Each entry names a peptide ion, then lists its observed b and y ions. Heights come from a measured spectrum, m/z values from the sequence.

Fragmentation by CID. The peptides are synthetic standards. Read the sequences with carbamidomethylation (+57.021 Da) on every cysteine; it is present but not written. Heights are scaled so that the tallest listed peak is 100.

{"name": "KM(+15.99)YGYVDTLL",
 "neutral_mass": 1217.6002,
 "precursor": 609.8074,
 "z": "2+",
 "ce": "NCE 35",
 "mz_values": [245.186,276.138,330.147,346.234,439.201,461.261,487.718,496.222,544.260,560.329,659.286,758.354,780.414,873.381,943.477,974.429,1087.513],
 "intensity_values": [8,2,2,2,2,9,21,3,100,9,9,16,1,7,3,17,11],
 "ion": ["y2","b2","b5++","y3","b3","y4","b8++","b4","b9++","y5","b5","b6","y7","b7","y8","b8","b9"]}

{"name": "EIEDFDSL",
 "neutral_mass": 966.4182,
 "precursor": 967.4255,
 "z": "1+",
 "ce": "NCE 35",
 "mz_values": [372.177,481.229,487.203,596.256,634.272,725.299,749.299,836.331,838.383],
 "intensity_values": [3,5,11,18,45,32,77,100,1],
 "ion": ["b3","y4","b4","y5","b5","y6","b6","b7","y7"]}

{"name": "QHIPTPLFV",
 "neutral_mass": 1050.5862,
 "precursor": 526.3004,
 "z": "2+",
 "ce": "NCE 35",
 "mz_values": [265.155,266.125,379.209,394.227,467.761,475.292,476.262,577.309,673.392,674.362,787.446,934.515],
 "intensity_values": [16,2,6,5,100,13,4,9,4,2,21,4],
 "ion": ["y2","b2","b3","b7++","b8++","y4","b4","b5","y6","b6","b7","b8"]}

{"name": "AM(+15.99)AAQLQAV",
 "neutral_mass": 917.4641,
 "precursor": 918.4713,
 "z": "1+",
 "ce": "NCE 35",
 "mz_values": [290.117,361.154,489.213,558.325,602.297,629.362,700.399,730.355,801.392],
 "intensity_values": [3,4,15,7,42,3,5,60,100],
 "ion": ["b3","b4","b5","y5","b6","y6","y7","b7","b8"]}

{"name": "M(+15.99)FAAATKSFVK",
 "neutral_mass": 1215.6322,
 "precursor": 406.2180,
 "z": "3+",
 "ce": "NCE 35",
 "mz_values": [147.113,295.111,355.216,366.148,369.186,390.734,393.250,426.253,461.771,480.282,486.236,508.222,535.771,608.377,609.270],
 "intensity_values": [12,9,12,6,3,41,3,81,100,22,3,12,59,6,6],
 "ion": ["y1","b2","y6++","b3","b7++","y7++","y3","y8++","y9++","y4","b9++","b5","b10++","y5","b6"]}

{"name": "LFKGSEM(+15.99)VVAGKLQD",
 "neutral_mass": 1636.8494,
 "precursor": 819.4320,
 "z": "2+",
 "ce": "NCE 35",
 "mz_values": [375.187,389.255,446.276,503.282,504.265,560.304,625.308,631.341,632.342,662.351,688.884,689.356,730.409,752.913,762.890,809.386,829.478,908.455,976.513,1007.523,1078.560,1105.556,1135.582,1192.588,1249.609,1263.677,1376.761,1377.704],
 "intensity_values": [17,6,6,11,6,61,3,81,33,28,31,100,56,97,42,3,14,19,25,50,47,8,3,6,36,25,25,22],
 "ion": ["y3","b3","b4","y4","b9++","y5","y12++","y6","b12++","b6","b13++","y13++","y7","b14++","y14++","b7","y8","b8","y9","b9","b10","y10","b11","y11","y12","b12","b13","y13"]}

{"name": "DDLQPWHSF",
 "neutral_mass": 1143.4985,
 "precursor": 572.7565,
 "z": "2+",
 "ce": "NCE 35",
 "mz_values": [231.061,253.118,344.145,390.177,401.188,457.730,472.204,490.217,515.243,673.309,755.336,801.368,892.395,914.452,979.427],
 "intensity_values": [2,1,23,4,1,5,30,2,1,100,4,31,3,2,1],
 "ion": ["b2","y2","b3","y3","y6++","y7++","b4","b8++","y8++","y5","b6","y6","b7","y7","b8"]}

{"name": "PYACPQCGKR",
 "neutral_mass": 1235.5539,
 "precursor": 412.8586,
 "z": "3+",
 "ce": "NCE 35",
 "mz_values": [175.119,261.123,303.214,332.160,360.235,373.192,453.208,488.726,492.191,520.266,570.258,717.302,745.377],
 "intensity_values": [2,13,4,3,7,23,17,100,10,12,49,1,17],
 "ion": ["y1","b2","y2","b3","y3","y6++","y7++","y8++","b4","y4","y9++","b6","y6"]}

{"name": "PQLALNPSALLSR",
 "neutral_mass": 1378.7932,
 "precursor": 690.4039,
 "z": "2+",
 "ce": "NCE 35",
 "mz_values": [226.119,262.151,339.203,375.235,410.240,488.319,523.324,559.356,577.848,637.367,641.878,646.388,734.420,743.441,821.452,857.484,892.489,970.568,1005.573,1041.605,1118.657,1154.689,1205.689],
 "intensity_values": [16,3,17,4,17,6,17,3,3,22,4,9,1,100,1,60,2,36,2,38,2,41,1],
 "ion": ["b2","y2","b3","y3","b4","y4","b5","y5","y11++","b6","y12++","y6","b7","y7","b8","y8","b9","y9","b10","y10","b11","y11","b12"]}

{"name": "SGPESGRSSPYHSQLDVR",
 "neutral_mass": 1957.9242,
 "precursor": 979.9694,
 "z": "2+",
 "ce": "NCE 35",
 "mz_values": [274.187,621.779,630.357,665.295,671.311,717.389,729.324,751.379,758.343,785.866,794.895,843.379,845.375,854.448,892.914,907.943,936.453,1105.491,1114.564,1201.596,1242.550,1288.628,1329.582,1570.724,1588.783,1685.751,1784.820],
 "intensity_values": [6,1,2,1,4,3,2,1,3,5,24,8,5,3,5,2,3,4,10,5,4,7,2,1,2,100,5],
 "ion": ["y2","b12++","y5","b13++","b7","y6","b14++","y13++","b8","b15++","y14++","b16++","b9","y7","b17++","y16++","y17++","b11","y9","y10","b12","y11","b13","b15","y14","b16","b17"]}

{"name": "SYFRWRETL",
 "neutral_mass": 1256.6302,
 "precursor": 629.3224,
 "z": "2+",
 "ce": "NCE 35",
 "mz_values": [233.150,251.103,352.690,370.679,430.741,448.730,504.275,513.251,518.293,554.272,563.775,585.806,704.373,740.352,860.474],
 "intensity_values": [13,13,7,13,7,47,33,93,20,67,100,40,60,7,7],
 "ion": ["y2","b2","y5++","b5++","y6++","b6++","y7++","b7++","y4","b4","b8++","y8++","y5","b5","y6"]}

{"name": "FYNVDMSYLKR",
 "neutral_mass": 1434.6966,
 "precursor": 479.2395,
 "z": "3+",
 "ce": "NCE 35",
 "mz_values": [175.119,290.184,311.139,399.221,416.298,425.182,456.734,506.268,524.250,563.290,579.361,631.300,639.277,644.821,666.393,770.318,797.434,912.461],
 "intensity_values": [2,1,11,9,2,5,10,10,2,100,1,3,3,23,4,1,2,3],
 "ion": ["y1","y4++","b2","y6++","y3","b3","y7++","y8++","b4","y9++","y4","b10++","b5","y10++","y5","b6","y6","y7"]}

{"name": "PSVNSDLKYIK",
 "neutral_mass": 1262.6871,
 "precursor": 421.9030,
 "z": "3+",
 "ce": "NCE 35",
 "mz_values": [130.602,147.113,185.092,260.197,276.181,284.160,332.723,398.203,485.235,490.774,502.756,540.308,551.355,559.298,583.824,600.262,664.439,980.541],
 "intensity_values": [3,4,3,1,2,1,100,3,2,8,5,14,7,3,48,41,1,2],
 "ion": ["y2++","y1","b2","y2","y4++","b3","y5++","b4","b5","y8++","b9++","y9++","y4","b10++","y10++","b6","y5","y8"]}

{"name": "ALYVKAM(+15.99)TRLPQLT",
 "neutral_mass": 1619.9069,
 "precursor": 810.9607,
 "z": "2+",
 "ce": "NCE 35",
 "mz_values": [348.192,447.260,458.261,571.345,582.334,587.834,630.860,637.368,646.392,694.890,718.900,727.446,751.432,775.442,793.428,828.494,894.475,975.529,1046.566,1050.576,1163.661,1174.661,1273.730],
 "intensity_values": [25,12,31,16,3,16,6,31,16,28,59,22,100,16,66,28,9,25,81,34,84,41,9],
 "ion": ["b3","b4","y4","y5","b10++","y10++","b11++","y11++","b6","b12++","y12++","y6","b13++","y13++","b7","y7","b8","y8","y9","b9","b10","y10","y11"]}